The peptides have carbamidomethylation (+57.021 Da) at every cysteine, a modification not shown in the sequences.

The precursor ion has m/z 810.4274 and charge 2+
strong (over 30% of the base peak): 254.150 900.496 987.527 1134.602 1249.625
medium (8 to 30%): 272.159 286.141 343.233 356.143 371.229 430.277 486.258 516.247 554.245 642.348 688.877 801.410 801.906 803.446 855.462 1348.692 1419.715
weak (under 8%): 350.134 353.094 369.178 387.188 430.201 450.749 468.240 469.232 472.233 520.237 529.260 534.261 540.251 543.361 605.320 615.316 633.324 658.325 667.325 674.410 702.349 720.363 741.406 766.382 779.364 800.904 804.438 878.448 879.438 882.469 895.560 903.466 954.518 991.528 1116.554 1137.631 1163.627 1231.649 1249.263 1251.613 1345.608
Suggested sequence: VTAVDFSPEMIAALR, secure
Molecular formula: C72H118N18O22S; Calculated mass: 1618.8389 Da; Precursor error: +0.8 ppm; Share of listed intensity explained: 70%; Cleavages seen: 10 of 14; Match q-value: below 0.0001; Order taken from the database: V1-T2, A12-R15
Fragment ions: 254.150 -> b3-H2O, 272.159 -> b3, 286.141 -> internal AVD, 343.233 -> a4, 350.134 -> internal DFS, 371.229 -> b4, 387.188 -> internal TAVD, 430.277 -> y4, 450.749 -> y8 2+, 468.240 -> b5-H2O, 486.258 -> b5, 543.361 -> y5, 615.316 -> b6-H2O, 633.324 -> b6, 674.410 -> y6, 702.349 -> b7-H2O, 720.363 -> b7, 801.906 -> parent-NH3 2+, 803.446 -> y7, 900.496 -> y8, 987.527 -> y9, 1134.602 -> y10, 1249.625 -> y11, 1348.692 -> y12, 1419.715 -> y13

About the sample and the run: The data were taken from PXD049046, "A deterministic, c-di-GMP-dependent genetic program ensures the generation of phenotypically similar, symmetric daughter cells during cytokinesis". Sample from Myxococcus xanthus. Sample details: material: cells; treatment: biotin 100 µM and cephalexin 35 µg/ml; time: 4 h; medium: 1% CTT liquid medium; extract: streptavidin enrichment of biotinylated proteins, on-bead tryptic digest. Protein digestion was performed with trypsin. Instrument: Orbitrap Exploris 480, HCD.